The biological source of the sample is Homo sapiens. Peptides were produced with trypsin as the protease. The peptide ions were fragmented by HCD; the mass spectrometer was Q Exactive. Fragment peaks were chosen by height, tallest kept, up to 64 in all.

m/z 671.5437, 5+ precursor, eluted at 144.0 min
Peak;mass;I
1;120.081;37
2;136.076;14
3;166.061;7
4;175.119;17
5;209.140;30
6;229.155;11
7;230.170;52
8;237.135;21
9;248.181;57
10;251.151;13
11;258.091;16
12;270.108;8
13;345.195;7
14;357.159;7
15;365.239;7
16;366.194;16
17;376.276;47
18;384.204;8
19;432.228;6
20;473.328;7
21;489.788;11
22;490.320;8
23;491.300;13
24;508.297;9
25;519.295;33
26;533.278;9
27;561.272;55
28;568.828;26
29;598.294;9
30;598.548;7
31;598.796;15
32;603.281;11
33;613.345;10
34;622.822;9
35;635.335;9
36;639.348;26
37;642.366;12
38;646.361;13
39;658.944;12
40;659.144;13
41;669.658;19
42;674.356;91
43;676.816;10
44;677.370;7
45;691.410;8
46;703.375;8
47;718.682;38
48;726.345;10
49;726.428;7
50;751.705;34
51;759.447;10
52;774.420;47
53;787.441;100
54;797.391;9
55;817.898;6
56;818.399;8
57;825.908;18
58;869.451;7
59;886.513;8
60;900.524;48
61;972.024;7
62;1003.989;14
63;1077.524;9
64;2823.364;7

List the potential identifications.
1. (+229.16)-DSELLIHVFPC(+57.02)VPERPGM(+15.99)PC(+57.02)PGEDK(+229.16): 98%

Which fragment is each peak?
376.276 y(1)
491.300 y(2)
677.370 y(4)
774.420 y(5)
345.195 b(1)
432.228 b(2)
561.272 b(3)
674.356 b(4)
787.441 b(5)
900.524 b(6)
519.295 b(7)(2+)
568.828 b(8)(2+)
642.366 b(9)(2+)
533.278 a(3)
646.361 a(4)
759.447 a(5)
209.140 internal-HV-CO
237.135 internal-HV
251.151 internal-IH
258.091 internal-PC(+57.02)
357.159 internal-PC(+57.02)V
384.204 internal-HVF
120.081 imm(F)
230.170 whole tag

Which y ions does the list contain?
y1, y2, y4 and y5.

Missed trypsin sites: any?
Missed sites: 0.